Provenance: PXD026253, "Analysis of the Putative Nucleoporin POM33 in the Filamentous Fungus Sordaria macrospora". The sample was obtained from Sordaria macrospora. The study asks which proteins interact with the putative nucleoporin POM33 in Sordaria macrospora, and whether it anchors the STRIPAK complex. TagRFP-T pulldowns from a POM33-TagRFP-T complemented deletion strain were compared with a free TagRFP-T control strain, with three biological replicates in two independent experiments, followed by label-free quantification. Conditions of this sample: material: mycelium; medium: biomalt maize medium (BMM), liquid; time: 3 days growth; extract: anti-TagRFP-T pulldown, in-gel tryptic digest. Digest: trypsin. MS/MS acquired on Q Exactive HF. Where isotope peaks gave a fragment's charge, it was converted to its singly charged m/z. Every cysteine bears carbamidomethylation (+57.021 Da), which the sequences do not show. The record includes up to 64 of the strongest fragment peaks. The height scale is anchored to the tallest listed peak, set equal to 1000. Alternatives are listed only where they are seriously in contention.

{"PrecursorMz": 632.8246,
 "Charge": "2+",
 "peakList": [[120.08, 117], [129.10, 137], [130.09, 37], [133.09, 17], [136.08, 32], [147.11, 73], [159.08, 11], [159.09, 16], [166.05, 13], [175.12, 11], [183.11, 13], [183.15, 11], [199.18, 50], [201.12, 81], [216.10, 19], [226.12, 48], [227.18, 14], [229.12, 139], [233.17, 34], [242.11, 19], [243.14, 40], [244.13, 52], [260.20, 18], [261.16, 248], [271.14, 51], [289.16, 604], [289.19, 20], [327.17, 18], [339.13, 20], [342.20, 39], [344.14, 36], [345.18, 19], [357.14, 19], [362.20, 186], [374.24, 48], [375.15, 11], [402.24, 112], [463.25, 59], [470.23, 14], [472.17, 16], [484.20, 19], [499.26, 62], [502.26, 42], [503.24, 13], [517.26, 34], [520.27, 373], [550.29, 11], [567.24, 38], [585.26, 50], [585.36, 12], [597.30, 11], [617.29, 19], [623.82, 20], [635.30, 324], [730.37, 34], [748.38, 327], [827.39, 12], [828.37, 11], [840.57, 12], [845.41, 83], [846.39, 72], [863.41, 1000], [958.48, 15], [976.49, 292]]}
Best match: (+27.99)-FLIDLDGTTNK
Certainty: favoured, 80%
Fragment matches:
147.11,y1
261.16,y2
362.20,y3
463.25,y4
520.27,y5
635.30,y6
748.38,y7
863.41,y8
976.49,y9
289.16,b2
402.24,b3
517.26,b4
129.10,y1-H2O
130.09,y1-NH3
243.14,y2-H2O
244.13,y2-NH3
345.18,y3-NH3
502.26,y5-H2O
617.29,y6-H2O
730.37,y7-H2O
845.41,y8-H2O
846.39,y8-NH3
958.48,y9-H2O
271.14,b2-H2O
499.26,b4-H2O
374.24,a3
623.82,parent-H2O++
159.08,int. GT
199.18,int. LI-CO
201.12,int. ID-CO
216.10,int. TN
227.18,int. LI
229.12,int. ID
342.20,int. LID
344.14,int. DLD
375.15,int. DGTT
120.08,F immonium